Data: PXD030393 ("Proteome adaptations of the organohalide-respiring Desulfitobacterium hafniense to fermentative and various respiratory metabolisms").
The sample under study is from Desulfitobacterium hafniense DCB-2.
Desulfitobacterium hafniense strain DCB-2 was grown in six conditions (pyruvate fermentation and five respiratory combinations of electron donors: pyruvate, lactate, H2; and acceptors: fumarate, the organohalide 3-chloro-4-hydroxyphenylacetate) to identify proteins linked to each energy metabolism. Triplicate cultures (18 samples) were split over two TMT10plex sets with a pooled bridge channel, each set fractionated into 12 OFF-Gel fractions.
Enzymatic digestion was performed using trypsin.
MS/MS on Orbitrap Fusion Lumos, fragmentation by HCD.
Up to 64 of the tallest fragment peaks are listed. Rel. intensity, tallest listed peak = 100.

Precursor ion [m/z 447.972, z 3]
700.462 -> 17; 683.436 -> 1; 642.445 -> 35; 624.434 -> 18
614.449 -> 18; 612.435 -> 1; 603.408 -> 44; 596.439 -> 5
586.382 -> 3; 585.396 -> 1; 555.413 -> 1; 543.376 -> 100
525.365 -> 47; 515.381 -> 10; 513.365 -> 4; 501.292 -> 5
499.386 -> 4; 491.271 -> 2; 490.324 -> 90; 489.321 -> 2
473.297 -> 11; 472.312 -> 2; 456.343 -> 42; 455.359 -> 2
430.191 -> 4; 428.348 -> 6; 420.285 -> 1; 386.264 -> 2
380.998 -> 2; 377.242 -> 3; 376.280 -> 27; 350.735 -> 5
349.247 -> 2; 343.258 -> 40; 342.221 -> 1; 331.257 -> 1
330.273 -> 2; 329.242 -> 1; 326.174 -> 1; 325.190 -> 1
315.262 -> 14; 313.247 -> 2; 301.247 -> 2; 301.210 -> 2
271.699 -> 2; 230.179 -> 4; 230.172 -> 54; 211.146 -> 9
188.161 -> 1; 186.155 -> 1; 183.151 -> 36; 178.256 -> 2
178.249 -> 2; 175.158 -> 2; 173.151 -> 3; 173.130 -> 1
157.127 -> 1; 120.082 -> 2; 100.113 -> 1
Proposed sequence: [+229.1629]-LISVPLNK[+229.1629] (0.99)
Mods: a TMT 6/10/11-plex tag on the N-terminus and a TMT 6/10/11-plex tag on K8
Molecular formula: C57[13C]8H114N12[15N]2O15
Monoisotopic mass: 1340.8797 Da
Share of listed intensity explained: 90%
Bond coverage: 7 of 7
Protein: Methyl-accepting chemotaxis sensory transducer (Dhaf_1610, B8FPD3)
Protein's organism: Desulfitobacterium hafniense
Neutral mass: 1340.894 Da
Explained peaks:
| m/z | ion |
|---|---|
| 183.151 | int(PL-CO) |
| 211.146 | int(PL) |
| 230.172 | cleaved tag |
| 315.262 | a1 |
| 325.190 | int(PLN) |
| 342.221 | y4-NH3^2 |
| 343.258 | b1 |
| 350.735 | y4^2 |
| 376.280 | y1 |
| 428.348 | a2 |
| 456.343 | b2 |
| 472.312 | y2-H2O |
| 473.297 | y2-NH3 |
| 490.324 | y2 |
| 515.381 | a3 |
| 525.365 | b3-H2O |
| 543.376 | b3 |
| 585.396 | y3-H2O |
| 586.382 | y3-NH3 |
| 603.408 | y3 |
| 614.449 | a4 |
| 624.434 | b4-H2O |
| 642.445 | b4 |
| 683.436 | y4-NH3 |
| 700.462 | y4 |